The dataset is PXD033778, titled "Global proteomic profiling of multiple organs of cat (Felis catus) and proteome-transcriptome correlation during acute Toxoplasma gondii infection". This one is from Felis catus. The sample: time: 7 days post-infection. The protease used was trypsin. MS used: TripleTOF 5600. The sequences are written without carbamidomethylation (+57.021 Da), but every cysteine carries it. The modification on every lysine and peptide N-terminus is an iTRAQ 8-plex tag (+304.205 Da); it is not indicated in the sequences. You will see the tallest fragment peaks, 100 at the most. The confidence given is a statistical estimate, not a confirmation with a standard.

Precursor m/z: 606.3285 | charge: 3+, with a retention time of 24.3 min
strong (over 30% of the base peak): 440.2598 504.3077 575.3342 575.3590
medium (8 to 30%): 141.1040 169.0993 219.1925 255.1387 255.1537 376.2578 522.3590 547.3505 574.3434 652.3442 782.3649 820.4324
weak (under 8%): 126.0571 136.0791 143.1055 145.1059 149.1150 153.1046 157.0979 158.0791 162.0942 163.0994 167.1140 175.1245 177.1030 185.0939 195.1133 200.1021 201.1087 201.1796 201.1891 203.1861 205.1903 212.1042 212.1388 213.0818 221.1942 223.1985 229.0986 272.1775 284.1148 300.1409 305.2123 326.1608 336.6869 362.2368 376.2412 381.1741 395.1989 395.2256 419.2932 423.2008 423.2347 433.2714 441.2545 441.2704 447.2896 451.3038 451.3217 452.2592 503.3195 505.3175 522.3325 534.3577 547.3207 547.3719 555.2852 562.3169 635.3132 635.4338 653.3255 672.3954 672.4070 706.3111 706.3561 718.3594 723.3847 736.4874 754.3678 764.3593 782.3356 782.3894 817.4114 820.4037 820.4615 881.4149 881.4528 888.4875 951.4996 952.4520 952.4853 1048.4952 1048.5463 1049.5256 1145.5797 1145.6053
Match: AAGAPPPMPAPDPAPR, probability 99%
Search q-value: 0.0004
Taxon: Felis catus
Order not fixed by the main ion series: A1-A2, P6-M8, P13-R16
Explained peaks: 200.1021 is internal-AGA, 305.2123 is intact tag, 381.1741 is internal-PAPD, 419.2932 is a2, 423.2347 is y4-NH3, 440.2598 is y4, 447.2896 is b2, 504.3077 is b3, 547.3505 is a4, 555.2852 is y5, 575.3342 is b4, 635.3132 is y6-NH3, 652.3442 is y6, 672.3954 is b5, 706.3561 is y7-NH3, 723.3847 is y7, 820.4324 is y8, 1145.5797 is y11